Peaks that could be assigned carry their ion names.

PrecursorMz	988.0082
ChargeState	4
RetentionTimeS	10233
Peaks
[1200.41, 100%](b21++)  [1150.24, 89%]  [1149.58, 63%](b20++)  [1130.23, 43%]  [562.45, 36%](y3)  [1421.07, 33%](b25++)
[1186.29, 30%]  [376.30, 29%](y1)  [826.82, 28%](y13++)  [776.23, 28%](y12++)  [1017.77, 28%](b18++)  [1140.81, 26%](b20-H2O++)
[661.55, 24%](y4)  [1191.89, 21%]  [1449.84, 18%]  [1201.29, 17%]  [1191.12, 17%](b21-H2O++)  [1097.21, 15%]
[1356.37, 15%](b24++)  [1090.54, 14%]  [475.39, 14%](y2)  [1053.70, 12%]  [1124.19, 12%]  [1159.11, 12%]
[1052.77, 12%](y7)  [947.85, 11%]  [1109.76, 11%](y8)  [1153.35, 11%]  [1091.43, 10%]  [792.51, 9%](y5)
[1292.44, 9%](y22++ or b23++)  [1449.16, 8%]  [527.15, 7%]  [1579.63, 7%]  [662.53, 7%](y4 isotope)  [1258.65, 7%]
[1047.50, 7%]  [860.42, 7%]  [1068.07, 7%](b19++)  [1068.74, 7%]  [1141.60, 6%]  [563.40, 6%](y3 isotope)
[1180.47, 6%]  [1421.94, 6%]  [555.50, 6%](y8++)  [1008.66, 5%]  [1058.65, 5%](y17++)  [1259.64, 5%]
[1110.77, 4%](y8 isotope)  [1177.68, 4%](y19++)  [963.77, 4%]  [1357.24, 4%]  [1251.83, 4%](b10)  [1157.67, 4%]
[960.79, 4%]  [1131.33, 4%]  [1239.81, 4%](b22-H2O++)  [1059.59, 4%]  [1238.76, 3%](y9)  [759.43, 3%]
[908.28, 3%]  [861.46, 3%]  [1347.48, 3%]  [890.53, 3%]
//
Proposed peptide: [+229.1629]-GLVEPVNVVDN[+0.9840]GDGTHTVTYTPSQEGPYMVSVK[+229.1629]
ID confidence: 0.80

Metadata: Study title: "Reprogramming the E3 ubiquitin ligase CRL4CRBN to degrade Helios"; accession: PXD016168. Taxonomy: Homo sapiens. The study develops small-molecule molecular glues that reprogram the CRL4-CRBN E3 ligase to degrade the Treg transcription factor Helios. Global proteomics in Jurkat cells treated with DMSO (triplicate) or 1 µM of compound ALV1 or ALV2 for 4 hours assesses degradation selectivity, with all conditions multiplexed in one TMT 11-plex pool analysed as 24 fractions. Sample details: run type: fraction series; strain: Jurkat; material: cells; health: T-cell acute lymphoblastic leukemia cell line; time: 4 hours; tmt channels: vehicle (DMSO) x3, ALV1 1 µM, ALV2 1 µM; fraction: 20. Digestion of the proteins employed trypsin. Fragmentation was carried out by CID, with Orbitrap Fusion Lumos as the instrument. The fragment scans are low resolution (about ±0.5 m/z).